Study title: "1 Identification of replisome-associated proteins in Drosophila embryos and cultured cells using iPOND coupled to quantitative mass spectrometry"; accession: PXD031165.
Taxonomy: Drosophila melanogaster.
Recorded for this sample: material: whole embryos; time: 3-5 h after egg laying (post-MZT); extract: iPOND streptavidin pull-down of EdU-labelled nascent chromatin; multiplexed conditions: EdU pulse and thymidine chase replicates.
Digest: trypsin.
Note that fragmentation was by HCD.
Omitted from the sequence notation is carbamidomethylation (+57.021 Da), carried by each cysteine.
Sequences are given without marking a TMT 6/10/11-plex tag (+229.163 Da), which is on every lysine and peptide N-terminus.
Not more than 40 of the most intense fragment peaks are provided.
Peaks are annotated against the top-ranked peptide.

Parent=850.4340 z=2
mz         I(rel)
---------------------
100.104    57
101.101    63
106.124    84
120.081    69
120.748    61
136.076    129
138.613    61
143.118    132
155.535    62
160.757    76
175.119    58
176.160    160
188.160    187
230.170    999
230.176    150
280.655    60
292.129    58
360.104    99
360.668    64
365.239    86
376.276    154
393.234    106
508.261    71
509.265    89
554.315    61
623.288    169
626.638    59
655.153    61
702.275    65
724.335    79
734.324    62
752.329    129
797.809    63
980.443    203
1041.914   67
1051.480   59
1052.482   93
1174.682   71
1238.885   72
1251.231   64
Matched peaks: 136.076 imm(Y), 230.170 intact tag, 360.104 int(DDE), 365.239 a(1), 376.276 y(1), 393.234 b(1), 508.261 b(2), 623.288 b(3), 724.335 a(4), 734.324 b(4)-H2O, 752.329 b(4), 980.443 b(6), 1051.480 b(7)
Sequences that fit:
1. YDDELDALCK (confidence 99%)
Mods: only the fixed ones
Formula: C68[13C]8H120N14[15N]2O25S
Calculated monoisotopic mass: 1698.8540 Da
Error: -0.3 ppm
Share of listed intensity explained: 52%
Measured neutral mass: 1698.853 Da
Stretches of unproven order: L5-D6, L8-C9